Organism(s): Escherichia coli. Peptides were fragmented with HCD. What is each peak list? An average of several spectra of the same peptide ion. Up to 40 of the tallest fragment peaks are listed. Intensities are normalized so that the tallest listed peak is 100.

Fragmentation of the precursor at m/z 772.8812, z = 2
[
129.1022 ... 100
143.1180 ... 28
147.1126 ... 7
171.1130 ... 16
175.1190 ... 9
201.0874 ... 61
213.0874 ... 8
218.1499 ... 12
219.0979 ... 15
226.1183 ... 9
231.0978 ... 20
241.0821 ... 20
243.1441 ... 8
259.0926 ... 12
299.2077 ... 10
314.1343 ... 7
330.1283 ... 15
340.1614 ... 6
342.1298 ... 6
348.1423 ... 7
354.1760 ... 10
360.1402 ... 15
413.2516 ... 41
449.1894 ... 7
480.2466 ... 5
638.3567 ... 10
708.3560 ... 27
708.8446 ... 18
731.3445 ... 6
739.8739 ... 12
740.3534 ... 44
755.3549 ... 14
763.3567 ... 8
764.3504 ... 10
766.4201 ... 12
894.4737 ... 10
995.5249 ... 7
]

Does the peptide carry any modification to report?
No, there is none to report.

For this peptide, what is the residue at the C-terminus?
Alanine, i.e. A.

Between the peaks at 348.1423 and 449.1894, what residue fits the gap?
Subtraction gives 101.0471, which matches the residue mass of threonine (T) (101.0477).

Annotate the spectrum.
* 219.0979 = y2 +EA
* 348.1423 = y3 +E
* 449.1894 = y4 +T
* 171.1130 = b2 +AV
* 299.2077 = b3 +K
* 413.2516 = b4 +N
* 638.3567 = b6 +PQ
* 766.4201 = b7 +Q
* 894.4737 = b8 +Q
* 995.5249 = b9 +T
* 201.0874 = y2-18
* 330.1283 = y3-18
* 143.1180 = a2
* 340.1614 = int. NPQ
* 342.1298 = int. TEE-18
* 354.1760 = int. PQQ
* 360.1402 = int. TEE

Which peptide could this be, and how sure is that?
- AVKNPQQQTTTEEA (0.99)